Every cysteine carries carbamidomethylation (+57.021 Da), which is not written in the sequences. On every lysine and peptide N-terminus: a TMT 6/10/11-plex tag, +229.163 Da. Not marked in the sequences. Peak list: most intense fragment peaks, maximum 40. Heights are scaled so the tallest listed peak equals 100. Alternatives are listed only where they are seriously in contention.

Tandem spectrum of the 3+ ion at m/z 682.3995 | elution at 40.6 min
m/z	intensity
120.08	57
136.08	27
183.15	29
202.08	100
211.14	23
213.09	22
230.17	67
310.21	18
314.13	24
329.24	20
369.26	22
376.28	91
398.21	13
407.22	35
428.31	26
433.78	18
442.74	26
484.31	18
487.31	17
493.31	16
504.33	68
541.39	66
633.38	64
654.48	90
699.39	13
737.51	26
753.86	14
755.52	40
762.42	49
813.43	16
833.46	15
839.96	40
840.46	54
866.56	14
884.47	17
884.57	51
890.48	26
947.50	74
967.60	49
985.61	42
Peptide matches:
1) VVLLTETLGGAEEQK, probability 99%
Modifications: only the fixed ones
Chemical formula: C85[13C]8H159N19[15N]2O29
Error: -2.7 ppm
Matched intensity: 60%
Cleavages seen: 14 of 14
Neutral mass: 2044.177 Da
Stretches of unproven order: none
Fragment assignments:
120.08	57	unassigned
136.08	27	unassigned
183.15	29	unassigned
202.08	100	unassigned
211.14	23	unassigned
213.09	22	unassigned
230.17	67	intact tag
310.21	18	unassigned
314.13	24	unassigned
329.24	20	b1
369.26	22	unassigned
376.28	91	y1
398.21	13	unassigned
407.22	35	unassigned
428.31	26	b2
433.78	18	unassigned
442.74	26	unassigned
484.31	18	unassigned
487.31	17	y2-NH3
493.31	16	unassigned
504.33	68	y2
541.39	66	b3
633.38	64	y3
654.48	90	b4
699.39	13	unassigned
737.51	26	b5-H2O
753.86	14	unassigned
755.52	40	b5
762.42	49	y4
813.43	16	unassigned
833.46	15	y5
839.96	40	unassigned
840.46	54	unassigned
866.56	14	b6-H2O
884.47	17	unassigned
884.57	51	b6
890.48	26	y6
947.50	74	y7
967.60	49	b7-H2O
985.61	42	b7

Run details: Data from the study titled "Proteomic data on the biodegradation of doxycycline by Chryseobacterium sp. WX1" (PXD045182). The sample is from Chryseobacterium sp. P567. Conditions of this sample: strain: WX1; material: cells; time: 24 h; medium: doxycycline degradation medium. Protease for the digest: trypsin. Setup: Orbitrap Exploris 480, HCD.